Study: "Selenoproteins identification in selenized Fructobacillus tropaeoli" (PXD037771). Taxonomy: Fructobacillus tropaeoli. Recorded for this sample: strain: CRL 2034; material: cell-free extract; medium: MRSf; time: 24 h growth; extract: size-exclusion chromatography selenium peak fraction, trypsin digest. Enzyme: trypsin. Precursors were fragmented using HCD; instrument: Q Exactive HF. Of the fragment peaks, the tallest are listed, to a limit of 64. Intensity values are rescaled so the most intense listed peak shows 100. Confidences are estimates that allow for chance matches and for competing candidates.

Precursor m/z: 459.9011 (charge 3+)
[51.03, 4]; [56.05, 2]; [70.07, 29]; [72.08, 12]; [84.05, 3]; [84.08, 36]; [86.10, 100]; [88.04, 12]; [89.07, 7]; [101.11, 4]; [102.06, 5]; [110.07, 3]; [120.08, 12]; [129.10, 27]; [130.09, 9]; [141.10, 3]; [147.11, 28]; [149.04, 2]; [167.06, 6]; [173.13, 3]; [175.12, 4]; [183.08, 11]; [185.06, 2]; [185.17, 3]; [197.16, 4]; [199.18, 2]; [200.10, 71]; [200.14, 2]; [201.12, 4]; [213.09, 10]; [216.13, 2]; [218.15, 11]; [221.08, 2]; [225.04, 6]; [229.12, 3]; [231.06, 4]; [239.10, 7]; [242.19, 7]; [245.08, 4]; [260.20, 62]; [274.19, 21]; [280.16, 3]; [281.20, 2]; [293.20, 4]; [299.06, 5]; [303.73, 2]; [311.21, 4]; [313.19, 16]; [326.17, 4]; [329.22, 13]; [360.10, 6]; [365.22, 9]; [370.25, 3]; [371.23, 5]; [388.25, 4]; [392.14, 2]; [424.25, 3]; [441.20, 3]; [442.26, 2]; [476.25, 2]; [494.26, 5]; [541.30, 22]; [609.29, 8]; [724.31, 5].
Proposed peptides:
- KSLPDLDDEFAK 0.99
Monoisotopic mass: 1376.6824 Da
Bonds covered: 9 of 11
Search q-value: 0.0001
From protein: Trigger factor (tig, A0A3F3GZ32)
Location: 246-257
Observed mass: 1376.681 Da
Order not shown by the fragments: K1-S2, P4-D5
Fragment ions: 70.07 = imm(P), 84.05 = imm(E-H2O), 84.08 = imm(K-NH3), 86.10 = imm(L/I), 88.04 = imm(D), 101.11 = a1, 102.06 = imm(E), 120.08 = imm(F), 129.10 = y1-H2O, 130.09 = y1-NH3, 147.11 = y1, 200.14 = y2-H2O, 201.12 = y2-NH3, 216.13 = b2, 218.15 = y2, 311.21 = b3-H2O, 326.17 = internal LPD, 329.22 = b3, 360.10 = internal DDE, 365.22 = y3, 392.14 = internal DEF, 441.20 = internal PDLD, 476.25 = y4-H2O, 494.26 = y4, 541.30 = b5, 609.29 = y5, 724.31 = y6